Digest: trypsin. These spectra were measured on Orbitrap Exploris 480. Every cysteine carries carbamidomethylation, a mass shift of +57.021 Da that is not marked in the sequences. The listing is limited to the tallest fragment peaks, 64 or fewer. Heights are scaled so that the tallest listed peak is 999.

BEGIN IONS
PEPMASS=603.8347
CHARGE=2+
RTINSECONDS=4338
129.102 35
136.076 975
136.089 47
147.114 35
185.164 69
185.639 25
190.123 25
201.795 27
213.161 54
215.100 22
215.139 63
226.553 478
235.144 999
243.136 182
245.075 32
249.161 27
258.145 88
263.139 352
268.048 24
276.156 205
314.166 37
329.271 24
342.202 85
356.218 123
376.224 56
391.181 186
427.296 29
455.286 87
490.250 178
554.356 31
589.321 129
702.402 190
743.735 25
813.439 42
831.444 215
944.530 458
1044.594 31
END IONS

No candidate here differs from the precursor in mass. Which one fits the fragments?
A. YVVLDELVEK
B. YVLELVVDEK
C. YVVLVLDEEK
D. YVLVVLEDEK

B fits best.

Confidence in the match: 99%
Fragment matches: 147.114 is y1; 276.156 is y2; 391.181 is y3; 490.250 is y4; 589.321 is y5; 702.402 is y6; 831.444 is y7; 944.530 is y8; 263.139 is b2; 376.224 is b3; 129.102 is y1-H2O; 258.145 is y2-H2O; 813.439 is y7-H2O; 235.144 is a2; 185.164 is internal VL-CO; 213.161 is internal VL; 215.139 is internal LE-CO; 243.136 is internal LE; 245.075 is internal DE; 342.202 is internal VLE; 356.218 is internal LEL; 455.286 is internal VLEL; 136.076 is imm. Y